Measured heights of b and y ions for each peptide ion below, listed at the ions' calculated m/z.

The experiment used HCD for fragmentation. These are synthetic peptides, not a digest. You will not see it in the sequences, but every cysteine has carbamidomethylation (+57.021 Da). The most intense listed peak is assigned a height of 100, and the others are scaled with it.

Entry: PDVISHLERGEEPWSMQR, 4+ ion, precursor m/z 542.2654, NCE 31
175.119/12.0 (y1),213.087/22.0 (b2),261.129/2.0 (y4++),303.178/11.0 (y2),312.155/12.0 (b3),325.169/8.0 (b6++),402.695/16.0 (y6++),411.879/3.0 (b11+++),425.239/2.0 (b4),434.218/21.0 (y3)
454.893/26.0 (b12+++),487.244/35.0 (b13+++),512.271/2.0 (b5),521.250/100.0 (y4),524.283/3.0 (b9++),549.271/7.0 (b14+++),552.263/10.0 (y13+++),581.274/6.0 (y14+++),617.315/10.0 (b11++),618.969/6.0 (y15+++)
649.330/3.0 (b6),651.992/8.0 (y16+++),681.836/67.0 (b12++),690.334/30.0 (y17+++),702.820/18.0 (y11++),707.329/25.0 (y5),730.362/27.0 (b13++),759.362/32.0 (y12++),762.414/2.0 (b7),804.382/15.0 (y6)
823.402/6.0 (b14++),827.891/8.0 (y13++),871.407/18.0 (y14++),927.949/6.0 (y15++)

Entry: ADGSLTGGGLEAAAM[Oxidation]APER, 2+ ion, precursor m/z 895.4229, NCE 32
175.119/16.0 (y1),187.071/9.0 (b2),244.093/11.0 (b3),331.125/25.0 (b4),401.214/41.0 (y3),444.209/9.0 (b5),472.251/30.0 (y4),545.257/14.0 (b6),602.278/5.0 (b7),619.287/18.0 (y5)
690.324/41.0 (y6),716.321/4.0 (b9),761.361/43.0 (y7),829.405/3.0 (b10),832.398/54.0 (y8),961.441/64.0 (y9),1074.525/23.0 (y10),1131.546/35.0 (y11),1188.568/35.0 (y12),1245.589/100.0 (y13)
1346.637/67.0 (y14),1459.721/4.0 (y15)

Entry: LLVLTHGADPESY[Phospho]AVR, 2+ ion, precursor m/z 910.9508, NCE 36
175.119/14.0 (y1),227.175/43.0 (b2),326.244/20.0 (b3),345.224/2.0 (y3),439.328/1.0 (b4),641.267/16.0 (y11++),675.286/10.0 (y5),677.434/1.0 (b6),691.790/4.0 (y12++),734.456/1.0 (b7)
748.332/2.0 (y13++),901.382/100.0 (y7),920.520/7.0 (b9),1016.408/7.0 (y8),1087.446/8.0 (y9),1144.467/26.0 (y10),1281.526/9.0 (y11),1382.574/6.0 (y12),1495.658/1.0 (y13)

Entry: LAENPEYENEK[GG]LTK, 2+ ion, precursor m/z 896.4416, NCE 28
147.113/6.0 (y1),185.128/32.0 (b2),248.160/14.0 (y2),314.171/21.0 (b3),361.245/10.0 (y3),428.214/23.0 (b4),525.267/2.0 (b5),569.791/1.0 (y8++),603.382/11.0 (y4),654.309/6.0 (b6)
682.838/74.0 (y10++),732.425/6.0 (y5),739.860/20.0 (y11++),804.381/7.0 (y12++),817.373/4.0 (b7),839.900/5.0 (y13++),846.468/19.0 (y6),946.415/1.0 (b8),975.511/29.0 (y7),1138.574/36.0 (y8)
1189.501/1.0 (b10),1267.616/14.0 (y9),1364.669/100.0 (y10),1431.639/2.0 (b11),1478.712/11.0 (y11),1544.723/1.0 (b12),1607.755/3.0 (y12)

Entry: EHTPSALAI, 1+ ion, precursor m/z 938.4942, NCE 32
203.139/9.0 (y2),267.109/100.0 (b2),368.156/89.0 (b3),552.241/5.0 (b5),571.345/88.0 (y6),623.278/16.0 (b6),672.393/19.0 (y7),736.362/28.0 (b7),807.400/23.0 (b8),809.452/4.0 (y8)

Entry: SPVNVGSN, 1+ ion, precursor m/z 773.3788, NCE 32
133.061/8.0 (y1),185.092/16.0 (b2),220.093/10.0 (y2),277.114/11.0 (y3),284.160/24.0 (b3),376.183/9.0 (y4),398.203/100.0 (b4),490.226/10.0 (y5),497.272/53.0 (b5)

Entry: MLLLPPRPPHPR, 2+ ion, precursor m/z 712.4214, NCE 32
175.119/19.0 (y1),245.132/100.0 (b2),272.172/24.0 (y2),358.216/89.0 (b3),409.231/4.0 (y3),471.300/4.0 (b4),477.275/64.0 (y8++),506.283/2.0 (y4),533.817/16.0 (y9++),576.839/3.0 (b10++)
590.359/12.0 (y10++),603.336/38.0 (y5),646.901/3.0 (y11++),821.507/12.0 (b7),856.490/7.0 (y7),953.543/59.0 (y8),1066.627/4.0 (y9),1152.671/21.0 (b10),1179.711/3.0 (y10)